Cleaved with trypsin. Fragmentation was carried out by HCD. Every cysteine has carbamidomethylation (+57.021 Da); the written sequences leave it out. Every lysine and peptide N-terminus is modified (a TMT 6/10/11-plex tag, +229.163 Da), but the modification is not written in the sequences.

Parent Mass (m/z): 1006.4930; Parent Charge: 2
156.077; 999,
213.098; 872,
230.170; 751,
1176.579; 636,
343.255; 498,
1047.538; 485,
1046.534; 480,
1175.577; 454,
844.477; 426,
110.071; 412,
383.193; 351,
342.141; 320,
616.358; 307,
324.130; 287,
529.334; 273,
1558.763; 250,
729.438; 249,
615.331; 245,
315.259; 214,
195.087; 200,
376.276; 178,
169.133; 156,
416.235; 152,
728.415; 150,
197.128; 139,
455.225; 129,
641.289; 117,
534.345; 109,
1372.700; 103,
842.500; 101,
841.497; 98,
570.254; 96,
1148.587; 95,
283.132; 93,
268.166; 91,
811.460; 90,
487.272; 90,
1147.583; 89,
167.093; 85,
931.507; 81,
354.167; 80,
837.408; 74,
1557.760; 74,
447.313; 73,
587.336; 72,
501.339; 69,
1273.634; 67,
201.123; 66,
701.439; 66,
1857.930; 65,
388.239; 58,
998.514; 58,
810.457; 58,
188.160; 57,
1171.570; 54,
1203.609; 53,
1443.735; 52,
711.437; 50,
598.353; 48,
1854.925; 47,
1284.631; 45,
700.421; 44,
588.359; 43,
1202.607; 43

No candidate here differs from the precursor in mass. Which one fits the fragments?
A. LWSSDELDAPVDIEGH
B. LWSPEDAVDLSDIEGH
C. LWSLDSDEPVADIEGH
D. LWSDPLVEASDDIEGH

C - LWSLDSDEPVADIEGH. b and y ions with a match: 11 for A, 9 for B, 14 for C and 10 for D.

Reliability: very high, 99%
Identified fragments: y1 (156.077) | y2 (213.098) | tag ion (230.170) | b8 13C (1176.579) | b1 (343.255) | b7 13C (1047.538) | b7 (1046.534) | b8 (1175.577) | b5 (844.477) | imm. H (110.071) | int. PVAD (383.193) | y3 (342.141) | y3-H2O (324.130) | b2 (529.334) | a1 (315.259) | y2-H2O (195.087) | int. PV-CO (169.133) | int. PV (197.128) | y4 (455.225) | y6 (641.289) | y5 (570.254) | a8 13C (1148.587) | int. PVA (268.166) | a8 (1147.583) | b6 (931.507) | y8 (837.408) | b12 (1557.760) | a2 (501.339) | int. SL (201.123) | b4-H2O (711.437) | b3-H2O (598.353)